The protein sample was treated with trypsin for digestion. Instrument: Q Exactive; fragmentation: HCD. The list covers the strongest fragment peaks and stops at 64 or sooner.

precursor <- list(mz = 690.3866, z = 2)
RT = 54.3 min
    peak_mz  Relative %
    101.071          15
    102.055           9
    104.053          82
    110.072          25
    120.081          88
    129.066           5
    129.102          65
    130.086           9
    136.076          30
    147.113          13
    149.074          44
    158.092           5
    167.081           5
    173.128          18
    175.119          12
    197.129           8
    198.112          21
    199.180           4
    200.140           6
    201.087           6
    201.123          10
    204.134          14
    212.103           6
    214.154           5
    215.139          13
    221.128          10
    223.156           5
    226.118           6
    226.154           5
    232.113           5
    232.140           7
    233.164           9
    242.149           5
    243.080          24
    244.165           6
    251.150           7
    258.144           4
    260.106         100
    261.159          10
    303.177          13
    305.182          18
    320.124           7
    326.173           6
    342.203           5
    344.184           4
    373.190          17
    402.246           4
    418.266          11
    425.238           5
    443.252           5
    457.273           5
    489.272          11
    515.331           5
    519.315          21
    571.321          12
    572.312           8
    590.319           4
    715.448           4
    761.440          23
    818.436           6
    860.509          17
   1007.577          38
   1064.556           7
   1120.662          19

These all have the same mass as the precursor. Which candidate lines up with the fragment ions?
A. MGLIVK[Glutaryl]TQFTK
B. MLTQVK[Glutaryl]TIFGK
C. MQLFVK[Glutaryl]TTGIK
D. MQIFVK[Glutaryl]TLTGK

D, MQIFVK[Glutaryl]TLTGK. Counting the matched b and y ions gives 1 for A, 2 for B, 9 for C and 11 for D.

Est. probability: 0.90
Peak annotations: 260.106 (b2), 120.081 (imm(F)), 104.053 (imm(M)), 129.102 (y1-H2O), 1007.577 (y8), 243.080 (b2-NH3), 761.440 (y6), 519.315 (y5), 1120.662 (y9), 305.182 (y3), 860.509 (y7), 373.190 (b3), 101.071 (imm(Q)), 204.134 (y2), 147.113 (y1), 215.139 (TL internal), 489.272 (FVK[Glutaryl] internal), 418.266 (y4), 261.159 (IF internal), 233.164 (IF-CO internal), 130.086 (y1-NH3), 197.129 (TL-H2O internal), 326.173 (K[Glutaryl]T-H2O internal), 242.149 (QI internal), 443.252 (VK[Glutaryl]T internal), 232.113 (a2), 342.203 (VK[Glutaryl] internal), 425.238 (VK[Glutaryl]T-H2O internal), 214.154 (QI-CO internal), 344.184 (K[Glutaryl]T internal), 590.319 (FVK[Glutaryl]T internal)